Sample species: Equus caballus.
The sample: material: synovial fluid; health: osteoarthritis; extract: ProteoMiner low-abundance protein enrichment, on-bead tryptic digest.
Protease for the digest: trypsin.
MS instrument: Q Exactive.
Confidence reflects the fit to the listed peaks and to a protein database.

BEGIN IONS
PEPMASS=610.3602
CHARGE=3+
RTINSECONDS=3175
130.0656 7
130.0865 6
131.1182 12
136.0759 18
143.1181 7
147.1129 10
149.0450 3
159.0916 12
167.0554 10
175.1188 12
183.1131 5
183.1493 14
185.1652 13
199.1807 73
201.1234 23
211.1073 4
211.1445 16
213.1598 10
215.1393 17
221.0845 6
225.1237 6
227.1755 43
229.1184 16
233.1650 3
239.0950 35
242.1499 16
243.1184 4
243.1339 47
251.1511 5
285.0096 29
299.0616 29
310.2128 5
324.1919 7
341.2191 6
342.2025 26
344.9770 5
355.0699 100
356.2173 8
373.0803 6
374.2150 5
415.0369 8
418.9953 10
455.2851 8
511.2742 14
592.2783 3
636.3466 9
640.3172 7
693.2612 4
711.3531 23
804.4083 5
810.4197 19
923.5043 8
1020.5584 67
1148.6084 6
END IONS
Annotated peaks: y1 +R (175.12), y3 +QA (374.22), y4 +H (511.27), y5 +E (640.32), y6 +A (711.35), y7 +V (810.42), y8 +L (923.50), y9 +P (1020.56), y10 +Q (1148.61), b2 +IL (227.18), a2 (199.18), internal-PLV (310.21), internal-IEV-H2O (324.19), internal-VLQ (341.22), internal-IEV (342.20), internal-LIE (356.22), internal-LIEV (455.29)
Interpretation: ILIEVLQPLVAEHQAR (confidence 99%)
Modified residues: none | Cleavages seen: 10 of 15 | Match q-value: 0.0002 | Residues the ladder does not order: I3-L6, Q14-A15